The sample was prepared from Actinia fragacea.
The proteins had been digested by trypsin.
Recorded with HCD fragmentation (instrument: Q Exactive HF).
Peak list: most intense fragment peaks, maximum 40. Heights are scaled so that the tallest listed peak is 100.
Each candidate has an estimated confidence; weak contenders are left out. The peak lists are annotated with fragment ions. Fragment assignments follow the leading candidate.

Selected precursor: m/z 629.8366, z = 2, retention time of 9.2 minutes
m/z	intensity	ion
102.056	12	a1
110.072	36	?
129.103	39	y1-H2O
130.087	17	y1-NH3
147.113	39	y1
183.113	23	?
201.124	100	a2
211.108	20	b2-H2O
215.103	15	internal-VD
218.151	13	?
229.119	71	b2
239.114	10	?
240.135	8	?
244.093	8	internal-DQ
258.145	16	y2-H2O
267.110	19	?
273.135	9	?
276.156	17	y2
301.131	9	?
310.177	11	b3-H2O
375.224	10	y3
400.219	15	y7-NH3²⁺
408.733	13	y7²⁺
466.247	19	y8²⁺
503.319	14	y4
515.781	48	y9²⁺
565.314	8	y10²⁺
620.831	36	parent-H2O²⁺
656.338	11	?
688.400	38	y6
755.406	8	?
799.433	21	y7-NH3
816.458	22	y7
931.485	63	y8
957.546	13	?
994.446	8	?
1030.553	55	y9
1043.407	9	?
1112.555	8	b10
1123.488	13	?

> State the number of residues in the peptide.
A total of 11 residues.

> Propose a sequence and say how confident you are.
{"EVVDQGQKVEK": 0.99}

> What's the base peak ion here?
The ion a2 gives the peak at m/z 201.124; it corresponds to the first 2 residues (EV), charge 1+, minus CO.